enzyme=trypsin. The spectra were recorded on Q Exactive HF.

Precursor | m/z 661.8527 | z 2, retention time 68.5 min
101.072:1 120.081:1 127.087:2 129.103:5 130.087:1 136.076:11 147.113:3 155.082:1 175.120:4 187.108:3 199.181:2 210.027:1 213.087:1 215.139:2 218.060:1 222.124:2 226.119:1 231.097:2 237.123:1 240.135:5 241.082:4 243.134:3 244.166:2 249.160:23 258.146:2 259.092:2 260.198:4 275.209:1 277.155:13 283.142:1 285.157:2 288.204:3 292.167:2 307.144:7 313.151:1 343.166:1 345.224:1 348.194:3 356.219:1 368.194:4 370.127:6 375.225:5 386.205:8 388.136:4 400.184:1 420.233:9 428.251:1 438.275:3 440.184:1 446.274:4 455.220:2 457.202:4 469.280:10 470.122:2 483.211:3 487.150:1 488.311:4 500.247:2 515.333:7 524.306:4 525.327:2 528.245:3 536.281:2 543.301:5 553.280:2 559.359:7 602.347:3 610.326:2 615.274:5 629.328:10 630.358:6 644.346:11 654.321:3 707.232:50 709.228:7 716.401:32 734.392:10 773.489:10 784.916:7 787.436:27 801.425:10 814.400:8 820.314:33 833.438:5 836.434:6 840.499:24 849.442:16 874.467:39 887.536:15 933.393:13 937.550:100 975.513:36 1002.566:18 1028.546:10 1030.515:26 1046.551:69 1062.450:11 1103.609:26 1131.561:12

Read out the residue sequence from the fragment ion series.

Neutral precursor mass: 1321.691 Da, from m/z 661.8527 at charge 2+.

y series, read from the C-terminus, starting from water plus a proton (19.018):
y1 147.113: +128.095 = K
y2 260.198: +113.085 = L/I
y3 375.225: +115.027 = D
y4 488.311: +113.086 = L/I
y5 602.347: +114.036 = N
y? 716.401: +114.054 = a mass that would fit N, or G + G
y? 787.436: +71.035 = A
y? 874.467: +87.031 = S
y? 975.513: +101.046 = T
y? 1046.551: +71.038 = A
What is left from the last y ion to MH+: 276.15 = perhaps L/I + Y (order unknown)

The b ladder begins at 1.007 (a proton) and is read from the N-terminus:
b2 277.155: +276.148 = perhaps L/I + Y (order unknown)
b3 348.194: +71.039 = A

Putting the steps together: [276.148 Da]ATSA[114.054 Da]NLDLK. This is not a full sequence. Mass does not tell L from I, so L stands for either.

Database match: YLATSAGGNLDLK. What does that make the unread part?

276.148: YL, 276.147 by calculation
114.054: GG, 114.043 by calculation
The peptide's calculated mass is 1321.688 Da.

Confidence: 99%
Fragment assignments: 129.103 = y1-H2O; 130.087 = y1-NH3; 136.076 = Imm-Y; 147.113 = y1; 249.160 = a2; 260.198 = y2; 277.155 = b2; 285.157 = int. GNL; 348.194 = b3; 375.225 = y3; 400.184 = int. GNLD; 488.311 = y4; 602.347 = y5; 716.401 = y7; 787.436 = y8; 874.467 = y9; 975.513 = y10; 1028.546 = y11-H2O; 1046.551 = y11